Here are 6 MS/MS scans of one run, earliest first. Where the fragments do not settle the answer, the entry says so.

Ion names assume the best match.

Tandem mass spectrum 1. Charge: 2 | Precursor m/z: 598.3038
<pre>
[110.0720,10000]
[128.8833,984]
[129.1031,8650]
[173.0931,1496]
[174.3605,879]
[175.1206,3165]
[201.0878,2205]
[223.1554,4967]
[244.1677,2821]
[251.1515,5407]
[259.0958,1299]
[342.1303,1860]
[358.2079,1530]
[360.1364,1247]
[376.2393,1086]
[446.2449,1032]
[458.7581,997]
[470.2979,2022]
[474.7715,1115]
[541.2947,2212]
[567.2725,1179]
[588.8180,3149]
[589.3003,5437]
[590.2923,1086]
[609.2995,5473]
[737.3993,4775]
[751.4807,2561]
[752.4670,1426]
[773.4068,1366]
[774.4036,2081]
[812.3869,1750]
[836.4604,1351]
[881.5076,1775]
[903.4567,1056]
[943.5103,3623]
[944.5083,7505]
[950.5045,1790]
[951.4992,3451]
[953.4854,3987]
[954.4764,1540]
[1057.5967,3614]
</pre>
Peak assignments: y1 +R 175.12, y5 609.30, y6 +K 737.40, y7 +V 836.46, b2 +EE 259.10, b3 +T 360.14, b3-H2O 342.13, p-H2O++ 589.30
Peptide matches:
- EETVKYAAER (near certain)
Chemical formula: C51H82N14O19 | Calculated monoisotopic mass: 1194.5881 Da | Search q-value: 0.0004 | Protein match: Protein GrpE (grpE, A0A8S0VVF0) | Position in protein: 148-157 | Organism: Acididesulfobacillus acetoxydans | Neutral mass: 1194.593 Da

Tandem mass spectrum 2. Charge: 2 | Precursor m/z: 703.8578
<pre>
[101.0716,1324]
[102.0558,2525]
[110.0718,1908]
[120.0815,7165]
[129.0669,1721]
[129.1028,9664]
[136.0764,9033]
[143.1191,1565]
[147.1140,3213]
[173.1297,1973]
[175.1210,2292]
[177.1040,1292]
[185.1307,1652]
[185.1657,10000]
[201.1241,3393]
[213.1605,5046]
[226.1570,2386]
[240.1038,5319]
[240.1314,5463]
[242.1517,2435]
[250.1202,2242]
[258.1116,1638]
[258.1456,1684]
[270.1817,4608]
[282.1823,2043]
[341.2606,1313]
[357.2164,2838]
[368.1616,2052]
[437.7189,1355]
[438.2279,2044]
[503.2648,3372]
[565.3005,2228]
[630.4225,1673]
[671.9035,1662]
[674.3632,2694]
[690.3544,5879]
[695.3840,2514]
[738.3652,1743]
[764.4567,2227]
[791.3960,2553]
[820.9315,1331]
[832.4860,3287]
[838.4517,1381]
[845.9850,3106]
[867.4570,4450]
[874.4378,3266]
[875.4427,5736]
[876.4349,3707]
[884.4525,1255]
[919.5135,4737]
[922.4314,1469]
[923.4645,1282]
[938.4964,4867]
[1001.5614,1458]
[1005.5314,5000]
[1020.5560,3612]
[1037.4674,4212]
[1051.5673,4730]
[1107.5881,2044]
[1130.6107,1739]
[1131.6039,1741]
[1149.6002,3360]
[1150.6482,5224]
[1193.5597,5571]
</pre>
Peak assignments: y1 +K 147.11, y6 630.42, y8 +SD 832.49, y9 +S 919.51, y10 +T 1020.56, y11 +E 1149.60, b2 +EQ 258.11, y1-H2O 129.10, y11-H2O 1131.60, b2-H2O 240.10, a1 102.06, immonium Q 101.07
Peptide matches:
- EQETSSDLGSLLK (very likely)
Chemical formula: C58H99N15O25 | Calculated monoisotopic mass: 1405.6937 Da | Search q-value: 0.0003 | Protein match: Cro/C1-type HTH domain protein (DEACI_0087, A0A8S0Y1G7) | Position in protein: 3-15 | Organism: Acididesulfobacillus acetoxydans | Neutral mass: 1405.701 Da
Looks chimeric with: VIGVDMTPEMVSK, 2+, precursor 703.36. Ions: b2 213.16, b3 270.18, y6 690.35, y9 1037.47, y11 1193.56

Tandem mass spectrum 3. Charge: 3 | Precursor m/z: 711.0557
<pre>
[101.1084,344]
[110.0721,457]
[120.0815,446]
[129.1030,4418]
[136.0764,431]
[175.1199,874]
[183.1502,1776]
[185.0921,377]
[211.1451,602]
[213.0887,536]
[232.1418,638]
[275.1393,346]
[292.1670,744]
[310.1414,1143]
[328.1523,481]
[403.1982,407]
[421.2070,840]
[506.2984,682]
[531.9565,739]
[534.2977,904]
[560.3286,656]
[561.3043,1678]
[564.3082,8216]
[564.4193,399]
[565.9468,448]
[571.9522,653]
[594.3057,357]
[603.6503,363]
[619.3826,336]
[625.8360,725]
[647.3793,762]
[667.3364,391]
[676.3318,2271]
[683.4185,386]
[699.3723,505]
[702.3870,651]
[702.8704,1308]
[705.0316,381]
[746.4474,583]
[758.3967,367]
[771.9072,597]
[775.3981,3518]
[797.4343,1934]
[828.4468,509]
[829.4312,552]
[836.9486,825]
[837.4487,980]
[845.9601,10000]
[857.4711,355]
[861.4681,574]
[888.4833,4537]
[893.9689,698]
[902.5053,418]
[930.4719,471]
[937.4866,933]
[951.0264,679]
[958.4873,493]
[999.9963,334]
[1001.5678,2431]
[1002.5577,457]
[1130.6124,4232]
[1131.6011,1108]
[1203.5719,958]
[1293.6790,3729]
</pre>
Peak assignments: y1 +R 175.12, y5 560.33, y11++ 625.84, y12++ +F 699.37, y14++ +PV 797.43, y15++ +P 845.96, y16++ +I 902.51, y17++ +P 951.03, b3 +ETP 328.15, y15-H2O++ 836.95, y15-NH3++ 837.45, b2-H2O 213.09, b3-H2O 310.14, immonium H 110.07, immonium F 120.08
Peptide matches:
- ETPIPPVFPEHVIDASARR (very likely)
Chemical formula: C96H151N27O28 | Calculated monoisotopic mass: 2130.1222 Da | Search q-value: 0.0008 | Protein match: AsnC-type helix-turn-helix domain protein (DEACI_1877, A0A8S0WNC4) | Position in protein: 142-160 | Organism: Acididesulfobacillus acetoxydans | Neutral mass: 2130.145 Da
Looks chimeric with: KYEILVDSIEGR, 2+, precursor 711.39. Ions: y2 232.14, b2 292.17, b4 534.30, y5 561.30, b5 647.38, y6 676.33, b6 746.45, y7 775.40, y8 888.48, y9 1001.57, y10 1130.61, y11 1293.68

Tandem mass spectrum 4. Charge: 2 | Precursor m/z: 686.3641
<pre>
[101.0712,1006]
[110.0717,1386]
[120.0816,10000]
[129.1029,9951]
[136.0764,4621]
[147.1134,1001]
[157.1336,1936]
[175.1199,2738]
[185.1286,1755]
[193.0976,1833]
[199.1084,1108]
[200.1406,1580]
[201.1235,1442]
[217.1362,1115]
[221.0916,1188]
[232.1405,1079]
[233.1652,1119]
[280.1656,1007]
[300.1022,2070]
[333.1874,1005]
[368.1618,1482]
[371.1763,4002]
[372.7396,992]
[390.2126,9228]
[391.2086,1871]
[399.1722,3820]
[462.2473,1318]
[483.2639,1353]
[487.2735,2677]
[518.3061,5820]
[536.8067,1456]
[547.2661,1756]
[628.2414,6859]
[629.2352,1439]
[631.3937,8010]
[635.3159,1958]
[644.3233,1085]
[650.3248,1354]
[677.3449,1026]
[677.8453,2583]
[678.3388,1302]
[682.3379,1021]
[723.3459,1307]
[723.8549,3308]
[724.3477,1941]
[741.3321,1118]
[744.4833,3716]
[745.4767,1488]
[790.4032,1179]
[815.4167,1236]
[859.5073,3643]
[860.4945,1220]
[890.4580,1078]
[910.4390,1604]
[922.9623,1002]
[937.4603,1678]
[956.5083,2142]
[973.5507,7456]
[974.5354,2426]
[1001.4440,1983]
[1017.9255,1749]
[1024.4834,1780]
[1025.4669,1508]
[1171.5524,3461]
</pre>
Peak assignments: y1 +R 175.12, y2 +G 232.14, y3 +T 333.19, y4 +G 390.21, y5 +K 518.31, y6 +L 631.39, y7 +I 744.48, y7++ 372.74, y8 +D 859.51, y9 +N 973.55, y9++ 487.27, y10++ +V 536.81, b3 +[-17.0265]-QGM 300.10, b4 +V 399.17, b6 +ND 628.24, b7 +I 741.33, y9-NH3 956.51, a4 371.18, p-H2O++ 677.34, p-NH3++ 677.85, immonium Q 101.07
Peptide matches:
- [-17.0265]-QGMVNDILKGTGR (near certain)
Chemical formula: C57H98N18O19S | Calculated monoisotopic mass: 1370.6976 Da | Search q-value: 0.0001 | Protein match: Oligopeptide-binding protein AppA (DEACI_0156, A0A8S0X2W0) | Position in protein: 330-342 | Organism: Acididesulfobacillus acetoxydans | Neutral mass: 1370.714 Da

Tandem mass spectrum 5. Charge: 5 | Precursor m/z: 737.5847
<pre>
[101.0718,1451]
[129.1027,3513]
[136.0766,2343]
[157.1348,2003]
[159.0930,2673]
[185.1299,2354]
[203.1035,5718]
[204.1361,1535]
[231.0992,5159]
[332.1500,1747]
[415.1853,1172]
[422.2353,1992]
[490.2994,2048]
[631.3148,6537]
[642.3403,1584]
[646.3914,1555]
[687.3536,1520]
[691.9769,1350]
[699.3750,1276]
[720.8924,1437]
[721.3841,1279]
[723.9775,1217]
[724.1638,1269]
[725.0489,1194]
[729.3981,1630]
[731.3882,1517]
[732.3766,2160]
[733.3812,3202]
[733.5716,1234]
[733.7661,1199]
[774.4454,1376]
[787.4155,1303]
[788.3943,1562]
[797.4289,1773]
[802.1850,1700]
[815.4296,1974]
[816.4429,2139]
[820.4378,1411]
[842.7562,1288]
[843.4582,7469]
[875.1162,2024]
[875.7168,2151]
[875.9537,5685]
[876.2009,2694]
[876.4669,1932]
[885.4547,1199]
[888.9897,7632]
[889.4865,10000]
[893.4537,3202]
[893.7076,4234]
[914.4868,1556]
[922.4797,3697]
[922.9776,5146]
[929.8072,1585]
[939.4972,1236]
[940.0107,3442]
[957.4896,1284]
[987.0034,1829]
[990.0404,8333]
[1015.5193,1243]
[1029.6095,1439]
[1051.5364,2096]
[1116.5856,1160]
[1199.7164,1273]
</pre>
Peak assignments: y4 490.30, y27+++ 957.49, b2 +LA 185.13, b8 885.45, b21++ 1116.59, y17-NH3++ 939.50, b19-NH3++ 987.00, a2 157.13, immonium Q 101.07, immonium W 159.09
Peptide matches:
- LAEADWKATGNPVVAHEVTNKGEQDFSSLVTTLR (toss-up)
Neutral mass: 3682.887 Da
Looks chimeric with: TETTPDDIHGILAAQGILTSR, 3+, precursor 737.06. Ions: b2 231.10, b3 332.15, y6 646.39, y10 1029.61, y12 1199.72

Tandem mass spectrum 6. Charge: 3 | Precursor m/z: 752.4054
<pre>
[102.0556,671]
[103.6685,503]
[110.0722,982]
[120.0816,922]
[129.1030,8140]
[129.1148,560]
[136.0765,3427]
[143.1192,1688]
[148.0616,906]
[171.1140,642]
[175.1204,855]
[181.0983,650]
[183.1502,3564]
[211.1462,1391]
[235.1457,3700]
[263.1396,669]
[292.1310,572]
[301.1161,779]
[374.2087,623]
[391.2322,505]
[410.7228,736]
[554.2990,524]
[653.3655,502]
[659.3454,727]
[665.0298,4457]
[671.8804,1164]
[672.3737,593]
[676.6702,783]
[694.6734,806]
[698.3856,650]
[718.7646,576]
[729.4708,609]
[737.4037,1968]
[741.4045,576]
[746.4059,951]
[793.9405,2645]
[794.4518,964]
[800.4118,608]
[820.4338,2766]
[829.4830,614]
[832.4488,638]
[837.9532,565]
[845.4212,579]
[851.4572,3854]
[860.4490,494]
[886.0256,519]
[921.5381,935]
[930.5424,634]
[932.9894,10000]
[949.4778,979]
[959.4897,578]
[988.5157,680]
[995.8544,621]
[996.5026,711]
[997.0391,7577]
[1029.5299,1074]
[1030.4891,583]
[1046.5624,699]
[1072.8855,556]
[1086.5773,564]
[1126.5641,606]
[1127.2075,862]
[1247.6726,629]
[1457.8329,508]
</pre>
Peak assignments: y1 +R 175.12, y7 729.47, y13++ 671.88, y14++ +M 737.40, y15++ +L 793.94, y16++ +D 851.46, y17++ +Y 932.99, y18++ +K 997.04, y18+++ 665.03, y19++ +V 1046.56, b2 +YV 263.14, b3 +K 391.23, b4 +Y 554.30, y18-NH3++ 988.52, b3-NH3 374.21, b18-H2O++ 996.50, a2 235.15, p-H2O+++ 746.41, int(VA-CO) 143.12, int(VA) 171.11, immonium R 129.11, immonium Y 136.08
Peptide matches:
- YVKYDLMGVARDDLVASIAR (very likely)
Chemical formula: C100H163N27O30S | Calculated monoisotopic mass: 2254.1780 Da | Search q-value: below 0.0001 | Protein match: Adenylyl-sulfate reductase (DEACI_0465, A0A8S0XAH9) | Position in protein: 81-100 | Organism: Acididesulfobacillus acetoxydans | Neutral mass: 2254.194 Da

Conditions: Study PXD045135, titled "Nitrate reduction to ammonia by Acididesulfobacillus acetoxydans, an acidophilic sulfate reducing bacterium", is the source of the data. The sample derives from Acididesulfobacillus acetoxydans. Recorded for this sample: strain: DSM 29876; material: cells; medium: anoxic basal medium with glycerol and yeast extract; time: mid-exponential phase; treatment: sulfate as electron acceptor (20 mM sulfate). Protease: trypsin. Acquisition: HCD on Orbitrap Exploris 480.